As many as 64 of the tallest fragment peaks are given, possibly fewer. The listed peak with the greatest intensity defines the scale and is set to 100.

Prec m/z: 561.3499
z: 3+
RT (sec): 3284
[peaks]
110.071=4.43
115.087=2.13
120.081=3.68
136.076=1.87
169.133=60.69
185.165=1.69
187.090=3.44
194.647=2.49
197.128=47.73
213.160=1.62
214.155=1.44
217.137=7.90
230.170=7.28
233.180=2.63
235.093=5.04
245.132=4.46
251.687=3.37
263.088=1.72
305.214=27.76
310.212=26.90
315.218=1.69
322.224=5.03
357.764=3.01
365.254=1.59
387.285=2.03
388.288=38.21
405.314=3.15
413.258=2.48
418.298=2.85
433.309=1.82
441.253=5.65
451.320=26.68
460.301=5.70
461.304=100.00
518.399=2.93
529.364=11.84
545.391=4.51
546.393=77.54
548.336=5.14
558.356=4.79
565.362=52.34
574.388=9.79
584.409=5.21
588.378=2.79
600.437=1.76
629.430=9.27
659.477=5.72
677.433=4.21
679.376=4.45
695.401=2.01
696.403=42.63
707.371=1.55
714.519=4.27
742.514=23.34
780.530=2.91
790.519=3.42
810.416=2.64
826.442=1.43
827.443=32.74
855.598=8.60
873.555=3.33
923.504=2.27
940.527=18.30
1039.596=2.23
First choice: IK(+304.21)PVLMMNK(+304.21)
Match confidence: 99%
Modified residues: a TMTpro tag on K2 and a TMTpro tag on K9; Monoisotopic mass: 1681.0280 Da; Mass error: -0.1 ppm; Species: Rattus norvegicus; Observed mass: 1681.028 Da; Order not shown by the fragments: I1-K2
Annotation: 451.320: y1 +K(+304.21) | 565.362: y2 +N | 696.403: y3 +M | 827.443: y4 +M | 940.527: y5 +L | 1039.596: y6 +V | 546.393: b2 +IK(+304.21) | 322.224: b3++ +P | 742.514: b4 +V | 855.598: b5 +L | 433.309: y1-H2O | 548.336: y2-NH3 | 679.376: y3-NH3 | 810.416: y4-NH3 | 923.504: y5-NH3 | 529.364: b2-NH3 | 518.399: a2 | 714.519: a4 | 169.133: int PV-CO | 185.165: int VL-CO | 197.128: int PV | 213.160: int VL | 217.137: int LM-CO | 235.093: int MM-CO | 245.132: int LM | 263.088: int MM | 310.212: int PVL | 441.253: int PVLM | 629.430: int K(+304.21)PV | 305.214: whole tag

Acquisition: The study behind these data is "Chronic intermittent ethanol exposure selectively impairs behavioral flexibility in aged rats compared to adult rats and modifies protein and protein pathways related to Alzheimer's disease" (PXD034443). This one is from Rattus norvegicus. Sample conditions: material: hippocampus; time: young adult (8 weeks old at start); tmt mix: ethanol gavage and water gavage rats; fraction: 23. The protein sample was treated with trypsin for digestion. MS used: Q Exactive HF.